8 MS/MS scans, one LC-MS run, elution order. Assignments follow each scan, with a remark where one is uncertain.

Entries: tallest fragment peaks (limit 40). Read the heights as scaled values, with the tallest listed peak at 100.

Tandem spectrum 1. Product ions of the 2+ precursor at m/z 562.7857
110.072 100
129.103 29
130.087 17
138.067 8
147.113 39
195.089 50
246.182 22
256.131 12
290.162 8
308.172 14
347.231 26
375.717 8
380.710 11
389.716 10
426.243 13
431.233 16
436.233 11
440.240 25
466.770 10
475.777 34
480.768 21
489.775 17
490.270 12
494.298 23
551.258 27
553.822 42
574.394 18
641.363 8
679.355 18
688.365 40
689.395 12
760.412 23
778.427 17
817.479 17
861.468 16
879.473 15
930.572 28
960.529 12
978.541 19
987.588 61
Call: VSSYPTTANGK
Probability: 70%
Precursor neutral mass: 1123.557 Da
Peak annotations: 129.103 y1-H2O, 130.087 y1-NH3, 147.113 y1, 256.131 b3-H2O, 490.270 y5, 688.365 y7

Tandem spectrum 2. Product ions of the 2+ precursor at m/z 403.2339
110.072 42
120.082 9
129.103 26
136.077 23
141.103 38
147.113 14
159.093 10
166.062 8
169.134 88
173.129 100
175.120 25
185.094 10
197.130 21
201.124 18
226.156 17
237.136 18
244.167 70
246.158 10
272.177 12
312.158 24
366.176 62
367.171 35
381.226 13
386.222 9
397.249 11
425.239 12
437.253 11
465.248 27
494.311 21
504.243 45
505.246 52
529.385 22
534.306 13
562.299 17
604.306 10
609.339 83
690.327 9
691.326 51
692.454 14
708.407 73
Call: PVDIHPK
Probability: 99%
Modified residues: none; Theoretical neutral mass: 804.4494 Da; Matched intensity: 54%; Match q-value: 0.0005; Precursor neutral mass: 804.453 Da; Peptide ends: one end was not made by the enzyme; Order taken from the database: none
Peak annotations: 110.072 immonium H, 129.103 y1-H2O, 147.113 y1, 169.134 a2, 197.130 b2, 226.156 y2-H2O, 244.167 y2, 312.158 b3, 366.176 int DIH, 381.226 y3, 397.249 a4, 425.239 b4, 465.248 int VDIH, 494.311 y4, 534.306 a5, 562.299 b5, 609.339 y5, 708.407 y6

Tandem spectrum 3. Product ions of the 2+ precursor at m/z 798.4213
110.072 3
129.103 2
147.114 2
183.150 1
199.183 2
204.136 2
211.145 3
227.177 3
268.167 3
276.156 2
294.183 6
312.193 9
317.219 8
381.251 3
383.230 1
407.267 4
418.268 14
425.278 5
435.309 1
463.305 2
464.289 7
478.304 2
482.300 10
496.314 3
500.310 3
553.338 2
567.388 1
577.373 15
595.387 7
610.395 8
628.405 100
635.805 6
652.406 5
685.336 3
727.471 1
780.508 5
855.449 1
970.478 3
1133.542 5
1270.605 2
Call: ILVHYDTYTTIEK
Probability: 90%
Modified residues: none; Theoretical neutral mass: 1594.8243 Da; Matched intensity: 14%; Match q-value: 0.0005; Precursor neutral mass: 1594.828 Da; Peptide ends: one end was not made by the enzyme; Order taken from the database: T7-I11
Peak annotations: 110.072 immonium H, 129.103 y1-H2O, 147.114 y1, 199.183 a2, 227.177 b2, 276.156 y2, 435.309 a4, 463.305 b4, 635.805 y10++, 685.336 y11++, 855.449 y7, 970.478 y8, 1133.542 y9, 1270.605 y10

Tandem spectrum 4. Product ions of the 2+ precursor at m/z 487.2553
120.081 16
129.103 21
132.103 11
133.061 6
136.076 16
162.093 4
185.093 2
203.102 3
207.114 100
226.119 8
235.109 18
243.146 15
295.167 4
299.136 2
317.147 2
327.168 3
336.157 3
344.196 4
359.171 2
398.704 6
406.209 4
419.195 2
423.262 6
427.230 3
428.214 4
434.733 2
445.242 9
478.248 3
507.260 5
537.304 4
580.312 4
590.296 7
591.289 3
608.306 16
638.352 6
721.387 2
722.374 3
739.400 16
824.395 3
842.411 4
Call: SFTTNKYL
Probability: 99%
Modified residues: none; Theoretical neutral mass: 972.4916 Da; Matched intensity: 75%; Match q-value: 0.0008; Precursor neutral mass: 972.496 Da; Peptide ends: one end was not made by the enzyme; Order taken from the database: S1-F2
Peak annotations: 120.081 immonium F, 132.103 y1, 136.076 immonium Y, 185.093 int TT-H2O, 203.102 int TT, 207.114 a2, 235.109 b2, 243.146 int NK, 295.167 y2, 299.136 int TTN-H2O, 317.147 int TTN, 336.157 b3, 344.196 int TNK, 406.209 int NKY, 419.195 b4-H2O, 423.262 y3, 434.733 y7-H2O++, 445.242 int TTNK, 478.248 parent-H2O++, 507.260 int TNKY, 537.304 y4, 638.352 y5, 721.387 y6-H2O, 722.374 y6-NH3, 739.400 y6, 824.395 b7-H2O, 842.411 b7

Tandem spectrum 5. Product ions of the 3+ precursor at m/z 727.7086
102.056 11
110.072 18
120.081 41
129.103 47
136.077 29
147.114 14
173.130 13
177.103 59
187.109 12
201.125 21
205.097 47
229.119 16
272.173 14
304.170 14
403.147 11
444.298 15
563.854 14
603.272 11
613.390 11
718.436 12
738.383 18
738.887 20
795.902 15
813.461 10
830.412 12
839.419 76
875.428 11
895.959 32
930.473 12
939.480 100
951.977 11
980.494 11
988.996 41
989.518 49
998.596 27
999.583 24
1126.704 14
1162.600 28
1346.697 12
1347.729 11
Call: GFVSLSDEAIYWD(-18.01)RKDGIK
Probability: 45%
Other contenders: GFVSLSDEAIYWDRKD(-18.01)GIK (prob. 40%)
The peaks do not settle the modification site.
Precursor neutral mass: 2180.104 Da
Peak annotations (top candidate): 102.056 immonium E, 120.081 immonium F, 129.103 y1-H2O, 136.077 immonium Y, 147.114 y1, 173.130 int SL-CO, 177.103 a2, 187.109 int VS, 201.125 int SL, 205.097 b2, 304.170 b3, 403.147 int SDEA, 603.272 int YWD(-18.01)R, 738.383 y12++, 738.887 y12++ isotope, 795.902 y13++, 813.461 y7, 830.412 y14-H2O++, 839.419 y14++, 875.428 b15++, 895.959 y15++, 930.473 y16-H2O++, 939.480 y16++, 980.494 y17-NH3++, 988.996 y17++, 1162.600 y9, 1346.697 y11

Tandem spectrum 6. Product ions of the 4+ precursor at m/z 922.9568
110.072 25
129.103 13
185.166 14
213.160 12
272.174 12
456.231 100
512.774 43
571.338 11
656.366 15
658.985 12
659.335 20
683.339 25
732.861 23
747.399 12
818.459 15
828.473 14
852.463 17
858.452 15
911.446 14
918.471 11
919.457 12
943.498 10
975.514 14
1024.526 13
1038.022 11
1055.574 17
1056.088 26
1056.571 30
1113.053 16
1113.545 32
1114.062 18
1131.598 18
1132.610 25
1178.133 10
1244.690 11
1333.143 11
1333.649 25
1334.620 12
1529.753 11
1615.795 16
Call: unknown
Precursor neutral mass: 3687.798 Da

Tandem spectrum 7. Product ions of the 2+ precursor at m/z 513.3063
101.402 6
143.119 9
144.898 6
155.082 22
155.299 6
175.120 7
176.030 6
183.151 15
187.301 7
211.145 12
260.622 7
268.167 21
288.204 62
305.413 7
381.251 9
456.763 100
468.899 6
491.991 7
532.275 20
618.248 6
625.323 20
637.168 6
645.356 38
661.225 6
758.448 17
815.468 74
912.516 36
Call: LPGLLEDLR
Probability: 99%
Modified residues: none; Theoretical neutral mass: 1024.5917 Da; Matched intensity: 84%; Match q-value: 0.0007; Precursor neutral mass: 1024.598 Da; Peptide ends: one end was not made by the enzyme; Order taken from the database: E6-D7
Peak annotations: 155.082 int PG, 175.120 y1, 183.151 a2, 211.145 b2, 268.167 b3, 288.204 y2, 381.251 b4, 456.763 y8++, 532.275 y4, 625.323 int PGLLED, 645.356 y5, 758.448 y6, 815.468 y7, 912.516 y8

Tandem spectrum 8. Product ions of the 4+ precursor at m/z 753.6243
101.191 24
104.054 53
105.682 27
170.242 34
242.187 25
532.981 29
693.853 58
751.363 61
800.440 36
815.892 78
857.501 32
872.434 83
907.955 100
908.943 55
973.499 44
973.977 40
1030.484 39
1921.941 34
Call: FTQFALAATNMALEDAGLDLEQVDRDR as its M+1 isotope
Probability: 60%
Precursor neutral mass: 3010.468 Da (M+1 peak)
Peak annotations: 104.054 immonium M, 693.853 y12++, 751.363 y13++, 815.892 y14++, 872.434 y15++, 907.955 y16++, 1030.484 y18++

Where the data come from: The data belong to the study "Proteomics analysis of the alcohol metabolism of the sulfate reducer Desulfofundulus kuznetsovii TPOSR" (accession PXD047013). Organism of origin: Desulfofundulus sp. TPOSR. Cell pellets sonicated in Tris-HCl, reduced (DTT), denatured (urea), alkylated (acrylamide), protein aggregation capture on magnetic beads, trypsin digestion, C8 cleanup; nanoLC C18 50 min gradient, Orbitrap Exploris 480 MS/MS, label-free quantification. Sample details: strain: TPOSR (DSM 110707); genome: GCF_011393055.1; material: cells; treatment: lactate (20 mM) as electron donor; time: mid-exponential phase. For digestion, trypsin was used. Mass spectrometer Orbitrap Exploris 480, fragmentation HCD.